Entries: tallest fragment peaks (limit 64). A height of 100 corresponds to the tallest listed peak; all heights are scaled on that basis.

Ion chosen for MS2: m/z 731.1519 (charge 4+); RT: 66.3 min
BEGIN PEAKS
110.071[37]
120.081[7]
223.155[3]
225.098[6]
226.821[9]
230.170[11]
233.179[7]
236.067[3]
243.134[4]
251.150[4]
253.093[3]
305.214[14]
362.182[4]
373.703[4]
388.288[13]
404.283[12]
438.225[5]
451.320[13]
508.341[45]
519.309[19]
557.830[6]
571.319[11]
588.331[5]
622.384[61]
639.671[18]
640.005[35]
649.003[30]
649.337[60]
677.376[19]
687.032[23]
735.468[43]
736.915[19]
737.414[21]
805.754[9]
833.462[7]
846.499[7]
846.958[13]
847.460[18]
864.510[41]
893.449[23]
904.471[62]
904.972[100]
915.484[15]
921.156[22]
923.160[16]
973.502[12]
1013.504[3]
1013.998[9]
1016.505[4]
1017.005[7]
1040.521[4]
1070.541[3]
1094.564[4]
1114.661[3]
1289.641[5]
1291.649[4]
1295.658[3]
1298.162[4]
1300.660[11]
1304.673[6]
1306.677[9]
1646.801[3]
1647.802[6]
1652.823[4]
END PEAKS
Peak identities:
451.32: y1 +K[+304.2071]
508.34: y2 +G
622.38: y3 +N
735.47: y4 +L
864.51: y5 +E
1114.66: y7 +HL
557.83: y7^2+
404.28: b1 +[+304.2071]-V
519.31: b2 +D
677.38: b4 +SA
893.45: b6 +SE
1040.52: b7 +F
736.92: b8^2+ +K[+304.2071]
846.96: b10^2+ +GY
904.47: b11^2+ +D
649.00: b12^3+ +H
846.50: y5-H2O
588.33: b3-H2O
223.16: int HL-CO
225.10: int DH-CO
243.13: int LE
251.15: int HL
253.09: int DH
110.07: immonium H
120.08: immonium F
305.21: tag ion
649.34: b12^3+ iso1
737.41: b8^2+ iso1
847.46: b10^2+ iso1
904.97: b11^2+ iso1
Sequence: [+304.2071]-VDSASEFK[+304.2071]GYDHLELNGK[+304.2071], probability 99%
Mods: a TMTpro tag on the N-terminus, a TMTpro tag on K8 and a TMTpro tag on K18
Precursor error: +1.1 ppm
Bond coverage: 14 of 17
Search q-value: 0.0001
Precursor neutral mass: 2920.578 Da
Order not shown by the fragments: S3-A4, S5-E6, G9-Y10

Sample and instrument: Digestion protease: trypsin. Instrument: Orbitrap Fusion Lumos.